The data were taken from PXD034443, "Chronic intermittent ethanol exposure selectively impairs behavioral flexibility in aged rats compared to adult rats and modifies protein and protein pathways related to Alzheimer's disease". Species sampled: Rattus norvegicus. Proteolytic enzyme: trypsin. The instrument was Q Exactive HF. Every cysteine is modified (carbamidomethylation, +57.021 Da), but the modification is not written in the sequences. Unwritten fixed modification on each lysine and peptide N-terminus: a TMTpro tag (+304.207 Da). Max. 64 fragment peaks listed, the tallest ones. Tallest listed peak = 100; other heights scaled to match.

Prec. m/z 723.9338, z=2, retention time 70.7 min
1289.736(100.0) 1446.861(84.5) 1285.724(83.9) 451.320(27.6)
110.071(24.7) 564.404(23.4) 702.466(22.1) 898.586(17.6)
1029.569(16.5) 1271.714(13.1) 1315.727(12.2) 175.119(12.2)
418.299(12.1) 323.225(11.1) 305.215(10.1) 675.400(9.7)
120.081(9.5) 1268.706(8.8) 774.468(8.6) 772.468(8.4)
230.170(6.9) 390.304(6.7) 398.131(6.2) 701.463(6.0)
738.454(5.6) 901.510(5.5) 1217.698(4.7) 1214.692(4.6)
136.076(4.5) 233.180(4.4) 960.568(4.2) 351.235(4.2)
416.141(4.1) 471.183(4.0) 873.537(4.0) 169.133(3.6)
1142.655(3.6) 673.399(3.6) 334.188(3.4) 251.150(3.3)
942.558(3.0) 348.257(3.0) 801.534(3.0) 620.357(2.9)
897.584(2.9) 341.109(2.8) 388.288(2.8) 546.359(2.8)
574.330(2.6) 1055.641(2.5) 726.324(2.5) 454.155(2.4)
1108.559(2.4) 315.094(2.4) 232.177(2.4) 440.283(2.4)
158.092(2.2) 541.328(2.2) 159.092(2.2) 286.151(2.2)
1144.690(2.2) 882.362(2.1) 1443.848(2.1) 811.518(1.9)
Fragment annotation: 1446.861 -> prec; 1029.569 -> y9; 175.119 -> y1; 418.299 -> b1; 305.215 -> whole tag; 675.400 -> b3; 774.468 -> b4; 772.468 -> y7; 390.304 -> a1; 901.510 -> y8; 960.568 -> b6; 873.537 -> b5; 673.399 -> y6; 942.558 -> b6-H2O; 546.359 -> b2; 574.330 -> y5; 1055.641 -> b7-H2O; 158.092 -> y1-NH3; 286.151 -> y2-NH3; 1144.690 -> b8
What it could be:
  IQEVVSLAQR | 0.99
Error: +0.3 ppm | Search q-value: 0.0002 | Observed mass: 1445.853 Da | Residues whose order the peaks leave open: L7-A8